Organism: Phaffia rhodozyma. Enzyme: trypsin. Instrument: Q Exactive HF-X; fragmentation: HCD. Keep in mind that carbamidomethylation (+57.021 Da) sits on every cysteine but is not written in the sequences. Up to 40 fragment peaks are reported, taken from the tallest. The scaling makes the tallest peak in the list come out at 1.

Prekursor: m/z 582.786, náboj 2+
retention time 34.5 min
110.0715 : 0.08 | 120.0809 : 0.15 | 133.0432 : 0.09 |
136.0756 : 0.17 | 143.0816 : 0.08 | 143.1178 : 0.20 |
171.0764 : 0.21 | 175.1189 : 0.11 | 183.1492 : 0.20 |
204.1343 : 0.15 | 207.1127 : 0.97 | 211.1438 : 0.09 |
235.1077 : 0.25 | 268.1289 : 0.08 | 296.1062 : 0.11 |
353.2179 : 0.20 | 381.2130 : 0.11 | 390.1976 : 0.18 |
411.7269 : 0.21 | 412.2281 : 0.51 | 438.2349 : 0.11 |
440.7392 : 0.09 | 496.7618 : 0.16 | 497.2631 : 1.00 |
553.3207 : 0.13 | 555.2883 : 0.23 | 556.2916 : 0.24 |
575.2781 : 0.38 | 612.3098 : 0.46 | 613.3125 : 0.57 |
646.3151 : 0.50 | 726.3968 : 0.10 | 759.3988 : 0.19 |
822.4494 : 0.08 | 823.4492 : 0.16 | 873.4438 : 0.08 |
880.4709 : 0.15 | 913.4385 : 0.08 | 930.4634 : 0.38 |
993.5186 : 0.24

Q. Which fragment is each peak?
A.
204.1343,y2 +GK
390.1976,y4 +GE
575.2781,y6 +GQ
646.3151,y7 +A
759.3988,y8 +L
873.4438,y9 +N
930.4634,y10 +G
235.1077,b2 +SF
913.4385,y10-NH3
207.1127,a2
120.0809,immonium F

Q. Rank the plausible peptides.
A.
1. SFGNLAGQGEGK [firm, 99%]